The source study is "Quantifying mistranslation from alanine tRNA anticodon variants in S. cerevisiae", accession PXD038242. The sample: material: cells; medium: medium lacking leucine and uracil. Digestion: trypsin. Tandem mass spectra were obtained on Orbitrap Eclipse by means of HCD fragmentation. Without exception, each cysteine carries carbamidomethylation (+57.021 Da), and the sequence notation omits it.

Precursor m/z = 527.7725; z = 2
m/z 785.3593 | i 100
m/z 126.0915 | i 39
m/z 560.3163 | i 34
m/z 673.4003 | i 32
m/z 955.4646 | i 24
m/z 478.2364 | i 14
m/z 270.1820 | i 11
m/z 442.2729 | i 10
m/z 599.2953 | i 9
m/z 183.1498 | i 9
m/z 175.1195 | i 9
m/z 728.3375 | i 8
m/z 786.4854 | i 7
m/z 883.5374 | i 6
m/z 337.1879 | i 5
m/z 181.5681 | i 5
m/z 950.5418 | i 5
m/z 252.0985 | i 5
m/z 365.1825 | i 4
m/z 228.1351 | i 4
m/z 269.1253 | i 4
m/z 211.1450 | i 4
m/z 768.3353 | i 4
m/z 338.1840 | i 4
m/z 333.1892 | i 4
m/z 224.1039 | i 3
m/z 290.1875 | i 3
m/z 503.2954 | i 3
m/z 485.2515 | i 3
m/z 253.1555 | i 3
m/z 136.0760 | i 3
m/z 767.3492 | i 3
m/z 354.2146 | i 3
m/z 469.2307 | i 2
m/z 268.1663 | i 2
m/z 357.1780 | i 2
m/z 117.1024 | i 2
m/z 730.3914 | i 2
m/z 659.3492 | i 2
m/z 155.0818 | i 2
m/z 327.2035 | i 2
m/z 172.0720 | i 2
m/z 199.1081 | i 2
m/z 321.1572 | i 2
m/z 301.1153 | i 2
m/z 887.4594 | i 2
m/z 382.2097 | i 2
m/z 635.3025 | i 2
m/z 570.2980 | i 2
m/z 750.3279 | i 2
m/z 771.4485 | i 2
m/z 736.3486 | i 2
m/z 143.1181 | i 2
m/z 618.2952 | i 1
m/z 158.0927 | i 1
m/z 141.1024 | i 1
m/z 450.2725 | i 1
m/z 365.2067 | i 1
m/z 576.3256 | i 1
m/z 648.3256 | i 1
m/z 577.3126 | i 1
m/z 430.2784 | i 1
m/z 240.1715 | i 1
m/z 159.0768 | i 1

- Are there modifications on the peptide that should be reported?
  Yes. Reportable: acetylation on K2.

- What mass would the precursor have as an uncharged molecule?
  Neutral mass: 1053.530 Da; formula: (m/z − 1.00728) × 2.

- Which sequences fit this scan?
  VK[Acetyl]GENFYR
ID confidence: 0.99
Close rivals: n/a

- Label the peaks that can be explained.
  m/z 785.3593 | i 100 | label y6+
m/z 126.0915 | i 39 | label immonium K(ac)-NH3
m/z 560.3163 | i 34 | label ?
m/z 673.4003 | i 32 | label ?
m/z 955.4646 | i 24 | label y7+
m/z 478.2364 | i 14 | label y7++
m/z 270.1820 | i 11 | label b2+
m/z 442.2729 | i 10 | label ?
m/z 599.2953 | i 9 | label y4+
m/z 183.1498 | i 9 | label ?
m/z 175.1195 | i 9 | label y1+
m/z 728.3375 | i 8 | label y5+
m/z 786.4854 | i 7 | label ?
m/z 883.5374 | i 6 | label ?
m/z 337.1879 | i 5 | label ?
m/z 181.5681 | i 5 | label ?
m/z 950.5418 | i 5 | label ?
m/z 252.0985 | i 5 | label ?
m/z 365.1825 | i 4 | label ?
m/z 228.1351 | i 4 | label int K[Acetyl]G
m/z 269.1253 | i 4 | label ?
m/z 211.1450 | i 4 | label ?
m/z 768.3353 | i 4 | label y6-NH3+
m/z 338.1840 | i 4 | label y2+
m/z 333.1892 | i 4 | label ?
m/z 224.1039 | i 3 | label ?
m/z 290.1875 | i 3 | label ?
m/z 503.2954 | i 3 | label ?
m/z 485.2515 | i 3 | label y3+
m/z 253.1555 | i 3 | label b2-NH3+
m/z 136.0760 | i 3 | label immonium Y
m/z 767.3492 | i 3 | label y6-H2O+
m/z 354.2146 | i 3 | label ?
m/z 469.2307 | i 2 | label y7-H2O++
m/z 268.1663 | i 2 | label ?
m/z 357.1780 | i 2 | label int K[Acetyl]GE
m/z 117.1024 | i 2 | label ?
m/z 730.3914 | i 2 | label ?
m/z 659.3492 | i 2 | label ?
m/z 155.0818 | i 2 | label ?
m/z 327.2035 | i 2 | label b3+
m/z 172.0720 | i 2 | label ?
m/z 199.1081 | i 2 | label ?
m/z 321.1572 | i 2 | label y2-NH3+
m/z 301.1153 | i 2 | label int GEN
m/z 887.4594 | i 2 | label ?
m/z 382.2097 | i 2 | label ?
m/z 635.3025 | i 2 | label ?
m/z 570.2980 | i 2 | label ?
m/z 750.3279 | i 2 | label ?
m/z 771.4485 | i 2 | label ?
m/z 736.3486 | i 2 | label ?
m/z 143.1181 | i 2 | label immonium K(ac)
m/z 618.2952 | i 1 | label ?
m/z 158.0927 | i 1 | label y1-NH3+
m/z 141.1024 | i 1 | label ?
m/z 450.2725 | i 1 | label ?
m/z 365.2067 | i 1 | label ?
m/z 576.3256 | i 1 | label ?
m/z 648.3256 | i 1 | label ?
m/z 577.3126 | i 1 | label ?
m/z 430.2784 | i 1 | label ?
m/z 240.1715 | i 1 | label ?
m/z 159.0768 | i 1 | label ?

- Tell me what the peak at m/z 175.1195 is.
  m/z 175.1195 corresponds to y1+, i.e. the last residue (R), charge 1+.

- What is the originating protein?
  Nucleolar GTP-binding protein 2 (NOG2, P53742), residues 24 to 31.

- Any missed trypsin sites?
  It has none.

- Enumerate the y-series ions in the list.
  y1, y2, y3, y4, y5, y6 and y7.